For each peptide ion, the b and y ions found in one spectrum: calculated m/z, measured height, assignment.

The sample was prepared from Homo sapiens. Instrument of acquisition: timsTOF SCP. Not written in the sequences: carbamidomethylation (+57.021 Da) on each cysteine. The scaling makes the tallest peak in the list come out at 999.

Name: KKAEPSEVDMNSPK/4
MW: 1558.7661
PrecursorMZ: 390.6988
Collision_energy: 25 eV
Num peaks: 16
244.166 177 y2
321.184 778 b6(2+)
328.234 525 b3
331.198 550 y3
385.706 999 b7(2+)
435.240 955 b8(2+)
445.241 544 y4
457.277 500 b4
492.753 588 b9(2+)
554.330 386 b5
576.281 797 y5
641.362 455 b6
691.308 455 y6
707.338 335 b13(2+)
770.404 455 b7
984.500 424 b9

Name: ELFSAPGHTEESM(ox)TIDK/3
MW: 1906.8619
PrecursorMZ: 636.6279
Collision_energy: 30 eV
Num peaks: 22
243.134 356 b2
262.140 298 y2
375.224 138 y3
390.202 112 b3
476.271 166 y4
477.234 281 b4
548.271 196 b5
603.769 317 y10(2+)
623.307 222 y5
632.280 264 y11(2+)
680.806 999 y12(2+)
710.339 149 y6
716.325 665 y13(2+)
716.806 404 b13(2+)
759.841 968 y14(2+)
833.375 606 y15(2+)
839.382 118 y7
839.405 241 b8
889.917 281 y16(2+)
968.424 298 y8
1069.472 25 y9
1069.495 25 b10

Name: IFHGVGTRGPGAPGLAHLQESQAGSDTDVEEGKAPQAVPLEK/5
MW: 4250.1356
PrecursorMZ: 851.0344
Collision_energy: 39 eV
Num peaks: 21
276.155 803 y2
389.239 300 y3
398.219 999 b3
434.743 733 b8(2+)
441.258 866 y8(2+)
455.240 659 b4
486.292 843 y4
554.309 312 b5
569.335 450 y11(2+)
611.330 335 b6
656.398 150 y6
712.378 566 b7
747.912 629 y14(2+)
784.456 52 y7
813.437 589 b17(2+)
855.949 191 y16(2+)
869.979 693 b18(2+)
881.509 635 y8
952.546 352 y9
1021.008 439 y20(2+)
1137.663 214 y11

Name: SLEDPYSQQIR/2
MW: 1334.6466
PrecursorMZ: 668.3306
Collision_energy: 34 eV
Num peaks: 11
288.203 999 y2
330.166 915 b3
416.262 500 y3
445.193 464 b4
544.320 859 y4
631.352 542 y5
794.416 408 y6
891.468 921 y7
1006.495 668 y8
1135.538 401 y9
1161.542 218 b10